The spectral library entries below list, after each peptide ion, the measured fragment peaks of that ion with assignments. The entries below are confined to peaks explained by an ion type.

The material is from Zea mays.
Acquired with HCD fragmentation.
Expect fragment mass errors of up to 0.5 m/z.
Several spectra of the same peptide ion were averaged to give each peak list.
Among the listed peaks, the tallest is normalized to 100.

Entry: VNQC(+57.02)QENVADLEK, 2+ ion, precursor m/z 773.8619
129.2	42	y1-18
147.1	70	y1
214.1	46	b2
258.1	35	y2-18
276.2	45	y2
325.2	33	b3-17
342.1	35	b3
389.2	51	y3
486.1	29	y4-18
502.2	32	b4
504.1	70	y4
575.2	99	y5
658.3	100	y11-18^2
674.2	48	y6
788.2	56	y7
917.2	71	y8
1045.4	48	y9
1205.5	79	y10
1206.6	38	y10 iso1
Conf.: very strong, 99%